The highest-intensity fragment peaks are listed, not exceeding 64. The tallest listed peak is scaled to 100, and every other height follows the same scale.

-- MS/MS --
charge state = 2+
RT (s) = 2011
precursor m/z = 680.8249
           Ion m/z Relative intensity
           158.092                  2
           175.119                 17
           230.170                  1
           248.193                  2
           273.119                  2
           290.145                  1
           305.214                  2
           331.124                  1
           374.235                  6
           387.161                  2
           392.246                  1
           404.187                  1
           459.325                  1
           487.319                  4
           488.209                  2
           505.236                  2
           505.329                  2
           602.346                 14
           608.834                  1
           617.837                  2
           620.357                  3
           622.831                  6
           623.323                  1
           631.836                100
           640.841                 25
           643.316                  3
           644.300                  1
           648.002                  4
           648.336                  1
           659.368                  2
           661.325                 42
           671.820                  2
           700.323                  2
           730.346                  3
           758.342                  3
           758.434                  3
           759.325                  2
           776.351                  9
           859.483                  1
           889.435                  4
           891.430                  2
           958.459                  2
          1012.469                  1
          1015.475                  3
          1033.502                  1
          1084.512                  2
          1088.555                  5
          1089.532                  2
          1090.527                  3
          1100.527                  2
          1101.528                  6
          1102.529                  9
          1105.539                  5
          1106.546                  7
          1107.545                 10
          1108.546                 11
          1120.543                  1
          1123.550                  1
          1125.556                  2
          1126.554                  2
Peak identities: 175.119 = y1; 290.145 = y2; 404.187 = y3; 505.236 = y4; 661.325 = y6; 776.351 = y7; 889.435 = y8; 700.323 = b3; 158.092 = y1-NH3; 273.119 = y2-NH3; 387.161 = y3-NH3; 488.209 = y4-NH3; 643.316 = y6-H2O; 644.300 = y6-NH3; 758.342 = y7-H2O; 759.325 = y7-NH3; 487.319 = b2-H3PO4; 602.346 = b3-H3PO4; 659.368 = b4-H3PO4; 758.434 = b5-H3PO4; 859.483 = b6-H3PO4; 1088.555 = b8-H3PO4; 631.836 = prec-H3PO4(2+); 671.820 = prec-H2O(2+); 331.124 = int TND; 305.214 = tag ion
Peptide matches:
1. (tmtpro)-S(ph)LDGVTNDR (99%)
PTMs: a TMTpro tag on the N-terminus and phosphorylation on S1
Intensity explained: 63%
Protein: 7-dehydrocholesterol reductase (DHCR7, Q9UBM7)
Location: 14-22
Protein's organism: Homo sapiens

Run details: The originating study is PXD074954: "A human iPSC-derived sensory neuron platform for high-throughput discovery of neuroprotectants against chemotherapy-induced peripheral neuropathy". Organism(s): Homo sapiens. Recorded for this sample: run type: fraction series; extract: Fe-NTA phosphopeptide enrichment; fraction: 7. Protease used: trypsin. The spectra come from Orbitrap Ascend, and fragmentation was by HCD.